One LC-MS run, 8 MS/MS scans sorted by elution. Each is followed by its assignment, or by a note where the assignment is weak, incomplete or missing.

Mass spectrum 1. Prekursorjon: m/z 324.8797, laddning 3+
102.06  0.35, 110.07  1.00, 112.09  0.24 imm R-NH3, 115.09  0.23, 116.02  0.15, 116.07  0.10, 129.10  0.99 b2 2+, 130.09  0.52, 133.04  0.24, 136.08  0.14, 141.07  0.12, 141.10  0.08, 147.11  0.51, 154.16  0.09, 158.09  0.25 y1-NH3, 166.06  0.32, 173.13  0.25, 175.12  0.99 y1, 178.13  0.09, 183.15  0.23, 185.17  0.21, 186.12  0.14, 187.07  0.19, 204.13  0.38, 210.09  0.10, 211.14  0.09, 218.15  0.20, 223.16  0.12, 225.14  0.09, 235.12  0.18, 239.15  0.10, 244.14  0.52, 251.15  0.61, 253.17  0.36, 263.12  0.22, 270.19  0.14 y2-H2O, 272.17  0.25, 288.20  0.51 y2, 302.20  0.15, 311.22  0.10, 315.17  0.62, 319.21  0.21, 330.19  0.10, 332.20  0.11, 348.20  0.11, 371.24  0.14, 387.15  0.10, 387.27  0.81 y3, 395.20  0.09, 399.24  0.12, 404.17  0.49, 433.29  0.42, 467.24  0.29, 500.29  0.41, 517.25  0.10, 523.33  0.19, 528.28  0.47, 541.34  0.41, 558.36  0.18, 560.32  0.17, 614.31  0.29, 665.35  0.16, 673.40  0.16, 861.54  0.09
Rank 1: KKDTIVLR, very low, 30% / KLKSEVIR, very low, 15% / something else, low, 55%
Another sequence also explains some of the peaks.

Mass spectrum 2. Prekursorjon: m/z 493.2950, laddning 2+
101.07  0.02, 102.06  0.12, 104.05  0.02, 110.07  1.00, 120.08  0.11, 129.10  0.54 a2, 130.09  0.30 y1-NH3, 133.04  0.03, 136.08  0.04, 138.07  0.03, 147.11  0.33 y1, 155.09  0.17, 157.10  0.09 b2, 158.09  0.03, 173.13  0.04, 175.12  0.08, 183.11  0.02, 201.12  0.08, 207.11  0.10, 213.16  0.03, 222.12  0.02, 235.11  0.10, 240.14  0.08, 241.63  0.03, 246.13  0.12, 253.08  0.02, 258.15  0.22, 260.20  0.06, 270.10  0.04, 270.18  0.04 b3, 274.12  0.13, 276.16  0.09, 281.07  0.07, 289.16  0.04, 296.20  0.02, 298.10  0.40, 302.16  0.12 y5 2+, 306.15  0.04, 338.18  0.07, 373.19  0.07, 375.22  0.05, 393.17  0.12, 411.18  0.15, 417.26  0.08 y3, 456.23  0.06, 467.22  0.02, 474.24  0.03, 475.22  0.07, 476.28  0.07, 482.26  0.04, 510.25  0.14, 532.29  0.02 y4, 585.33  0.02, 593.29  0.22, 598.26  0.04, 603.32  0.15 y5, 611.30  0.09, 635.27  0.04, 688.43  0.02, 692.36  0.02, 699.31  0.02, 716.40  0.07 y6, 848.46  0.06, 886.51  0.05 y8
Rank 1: VGLIADNRK, high, 95%

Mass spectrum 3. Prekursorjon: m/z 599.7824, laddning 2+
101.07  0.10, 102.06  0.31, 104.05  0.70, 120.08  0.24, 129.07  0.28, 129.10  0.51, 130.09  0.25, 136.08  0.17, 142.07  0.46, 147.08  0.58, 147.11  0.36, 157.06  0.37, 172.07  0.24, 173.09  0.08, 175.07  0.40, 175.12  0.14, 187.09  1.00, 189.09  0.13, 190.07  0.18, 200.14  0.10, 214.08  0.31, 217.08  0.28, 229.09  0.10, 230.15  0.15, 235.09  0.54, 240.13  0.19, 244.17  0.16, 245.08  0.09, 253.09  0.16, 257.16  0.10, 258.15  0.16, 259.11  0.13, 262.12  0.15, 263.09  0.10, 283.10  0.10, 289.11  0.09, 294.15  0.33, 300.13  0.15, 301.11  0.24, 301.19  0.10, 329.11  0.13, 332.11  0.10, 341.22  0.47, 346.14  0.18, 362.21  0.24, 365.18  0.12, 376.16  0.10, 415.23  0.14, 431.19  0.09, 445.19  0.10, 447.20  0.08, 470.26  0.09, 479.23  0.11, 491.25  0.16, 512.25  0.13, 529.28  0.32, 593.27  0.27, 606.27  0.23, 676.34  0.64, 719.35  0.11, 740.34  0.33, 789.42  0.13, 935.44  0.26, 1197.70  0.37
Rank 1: unknown

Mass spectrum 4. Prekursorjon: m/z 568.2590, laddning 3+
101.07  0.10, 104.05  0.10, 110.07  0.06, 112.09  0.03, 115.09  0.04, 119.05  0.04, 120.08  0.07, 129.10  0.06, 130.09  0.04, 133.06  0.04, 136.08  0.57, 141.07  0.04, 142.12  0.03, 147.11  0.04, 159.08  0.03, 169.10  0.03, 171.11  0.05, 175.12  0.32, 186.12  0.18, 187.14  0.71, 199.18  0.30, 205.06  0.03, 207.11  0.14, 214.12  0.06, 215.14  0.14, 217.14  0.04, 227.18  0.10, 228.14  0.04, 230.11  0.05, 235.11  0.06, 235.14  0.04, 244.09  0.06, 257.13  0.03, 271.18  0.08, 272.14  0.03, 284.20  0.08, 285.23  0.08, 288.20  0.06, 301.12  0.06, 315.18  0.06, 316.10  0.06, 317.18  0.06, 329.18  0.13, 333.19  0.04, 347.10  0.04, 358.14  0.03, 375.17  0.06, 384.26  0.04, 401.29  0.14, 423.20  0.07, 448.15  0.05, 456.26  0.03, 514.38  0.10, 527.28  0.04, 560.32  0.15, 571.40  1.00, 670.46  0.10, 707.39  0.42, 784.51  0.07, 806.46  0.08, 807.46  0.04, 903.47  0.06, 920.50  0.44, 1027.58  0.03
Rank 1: no confident match
Several fragments fit a peptide of similar m/z: LLDQGM[+15.9949]AGDNVGLLLR, charge 3, m/z 567.64; its peaks: y1 175.12, b2 227.18, y2 288.20, y3 401.29, b5 527.28, y5 571.40, y6 670.46, y7 784.51

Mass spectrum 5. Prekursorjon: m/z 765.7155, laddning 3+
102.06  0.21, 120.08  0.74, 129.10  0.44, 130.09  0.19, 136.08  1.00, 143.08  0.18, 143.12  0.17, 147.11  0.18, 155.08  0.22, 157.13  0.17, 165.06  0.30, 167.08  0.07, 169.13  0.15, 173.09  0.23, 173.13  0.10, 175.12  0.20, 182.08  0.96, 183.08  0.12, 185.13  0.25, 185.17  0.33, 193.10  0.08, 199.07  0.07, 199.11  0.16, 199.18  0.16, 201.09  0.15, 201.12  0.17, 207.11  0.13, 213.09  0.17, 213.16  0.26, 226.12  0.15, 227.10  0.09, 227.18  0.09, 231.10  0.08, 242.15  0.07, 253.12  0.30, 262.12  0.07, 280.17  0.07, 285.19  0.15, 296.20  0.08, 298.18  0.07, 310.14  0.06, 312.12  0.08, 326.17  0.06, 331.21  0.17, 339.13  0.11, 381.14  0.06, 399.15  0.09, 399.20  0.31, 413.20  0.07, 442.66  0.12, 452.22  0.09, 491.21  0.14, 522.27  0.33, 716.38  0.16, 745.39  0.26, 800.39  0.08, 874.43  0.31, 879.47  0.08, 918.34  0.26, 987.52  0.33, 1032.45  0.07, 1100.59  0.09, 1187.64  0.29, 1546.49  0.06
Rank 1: unassigned

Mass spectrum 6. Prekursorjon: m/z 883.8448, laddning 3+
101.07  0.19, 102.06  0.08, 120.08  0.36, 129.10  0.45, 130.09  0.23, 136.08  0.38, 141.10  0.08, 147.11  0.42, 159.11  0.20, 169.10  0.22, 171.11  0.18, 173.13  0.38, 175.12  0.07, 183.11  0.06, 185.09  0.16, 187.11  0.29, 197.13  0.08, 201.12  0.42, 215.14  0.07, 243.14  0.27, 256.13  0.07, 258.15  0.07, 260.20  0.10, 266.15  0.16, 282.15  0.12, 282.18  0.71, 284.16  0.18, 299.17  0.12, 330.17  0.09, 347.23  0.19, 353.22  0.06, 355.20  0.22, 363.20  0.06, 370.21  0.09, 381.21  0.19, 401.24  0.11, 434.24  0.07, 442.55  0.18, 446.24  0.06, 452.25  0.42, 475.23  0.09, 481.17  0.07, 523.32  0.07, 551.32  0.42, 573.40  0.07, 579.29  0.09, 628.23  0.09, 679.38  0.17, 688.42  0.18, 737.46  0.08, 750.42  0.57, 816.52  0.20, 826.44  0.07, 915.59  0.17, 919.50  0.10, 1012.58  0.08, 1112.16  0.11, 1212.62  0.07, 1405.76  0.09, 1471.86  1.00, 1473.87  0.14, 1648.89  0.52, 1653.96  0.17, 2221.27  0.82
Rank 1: not identified

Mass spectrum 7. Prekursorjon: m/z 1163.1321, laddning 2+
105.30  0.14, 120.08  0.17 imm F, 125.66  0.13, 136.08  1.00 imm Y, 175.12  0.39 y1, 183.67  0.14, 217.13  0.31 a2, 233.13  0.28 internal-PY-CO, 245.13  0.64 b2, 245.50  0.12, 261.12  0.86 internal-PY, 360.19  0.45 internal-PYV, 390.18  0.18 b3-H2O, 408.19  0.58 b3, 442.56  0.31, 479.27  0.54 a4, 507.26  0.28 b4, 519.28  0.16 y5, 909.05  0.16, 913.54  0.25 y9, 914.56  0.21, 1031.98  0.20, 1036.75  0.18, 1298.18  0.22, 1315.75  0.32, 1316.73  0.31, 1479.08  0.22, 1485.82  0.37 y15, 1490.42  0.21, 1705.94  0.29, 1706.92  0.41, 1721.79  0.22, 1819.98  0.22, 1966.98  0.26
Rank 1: FPYVIGYGLTETAPLIAGSTVR, high, 90%

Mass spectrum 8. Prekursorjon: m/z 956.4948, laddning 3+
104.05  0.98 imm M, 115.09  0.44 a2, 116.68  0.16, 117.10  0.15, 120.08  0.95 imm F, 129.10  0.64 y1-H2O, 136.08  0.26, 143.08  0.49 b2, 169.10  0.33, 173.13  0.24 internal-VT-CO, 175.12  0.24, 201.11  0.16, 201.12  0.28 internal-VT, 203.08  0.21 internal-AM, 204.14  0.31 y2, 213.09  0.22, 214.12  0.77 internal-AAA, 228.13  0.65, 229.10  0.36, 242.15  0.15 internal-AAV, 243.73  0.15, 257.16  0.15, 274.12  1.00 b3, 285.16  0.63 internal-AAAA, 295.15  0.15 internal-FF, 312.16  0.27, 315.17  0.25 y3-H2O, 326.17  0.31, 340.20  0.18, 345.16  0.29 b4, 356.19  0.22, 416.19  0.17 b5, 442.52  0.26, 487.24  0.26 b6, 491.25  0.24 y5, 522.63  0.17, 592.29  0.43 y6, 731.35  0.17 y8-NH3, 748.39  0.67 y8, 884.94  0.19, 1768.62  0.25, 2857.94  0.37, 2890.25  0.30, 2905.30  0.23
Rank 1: AAMAAAAAVFFDEPSKDLVTIGVTGTEGK, high, 90%

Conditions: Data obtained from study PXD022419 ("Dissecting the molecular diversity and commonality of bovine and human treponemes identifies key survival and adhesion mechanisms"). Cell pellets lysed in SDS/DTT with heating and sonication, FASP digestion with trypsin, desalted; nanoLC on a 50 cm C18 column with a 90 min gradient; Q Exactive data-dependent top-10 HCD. Conditions of this sample: organism: Treponema sp. T19; material: cell pellet. The peptides come from proteins digested with trypsin. Mass spectrometer used: Q Exactive.